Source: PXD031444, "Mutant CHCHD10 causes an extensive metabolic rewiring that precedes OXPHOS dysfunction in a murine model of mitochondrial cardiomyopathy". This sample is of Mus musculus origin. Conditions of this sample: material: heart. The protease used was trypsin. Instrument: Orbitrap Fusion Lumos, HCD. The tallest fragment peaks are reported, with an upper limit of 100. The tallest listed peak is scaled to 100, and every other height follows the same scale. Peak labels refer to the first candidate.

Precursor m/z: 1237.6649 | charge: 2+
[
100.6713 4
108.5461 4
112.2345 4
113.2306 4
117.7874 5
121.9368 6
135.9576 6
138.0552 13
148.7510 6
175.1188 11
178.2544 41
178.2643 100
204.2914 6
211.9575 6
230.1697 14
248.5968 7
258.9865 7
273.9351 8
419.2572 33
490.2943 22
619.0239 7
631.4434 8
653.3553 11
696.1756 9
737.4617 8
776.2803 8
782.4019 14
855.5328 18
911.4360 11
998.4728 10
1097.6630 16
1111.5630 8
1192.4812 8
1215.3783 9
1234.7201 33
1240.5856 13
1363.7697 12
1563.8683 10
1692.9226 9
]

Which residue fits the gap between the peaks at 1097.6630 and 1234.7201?
Delta = 137.0571; match: histidine (H) (residue mass 137.0589).

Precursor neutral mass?
Using (m/z − 1.00728) × 2, the mass is 2473.315 Da.

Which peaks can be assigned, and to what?
| m/z | ion |
|---|---|
| 419.2572 | b1 |
| 1234.7201 | y7 |
| 490.2943 | b2 |
| 855.5328 | y4 |
| 1097.6630 | y6 |
| 782.4019 | b4 |
| 1240.5856 | b8 |
| 1363.7697 | y8 |
| 653.3553 | b3 |
| 175.1188 | y1 |
| 911.4360 | b5 |
| 998.4728 | b6 |
| 1563.8683 | y10 |
| 1692.9226 | y11 |
| 1111.5630 | b7 |
| 737.4617 | y3-NH3 |

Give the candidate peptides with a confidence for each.
[TMTpro]-NAYEESLEHLETFK[TMTpro]R (99%)

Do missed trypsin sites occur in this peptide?
Missed after K14; count 1.

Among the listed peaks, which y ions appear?
y1, y4, y6, y7, y8, y10 and y11.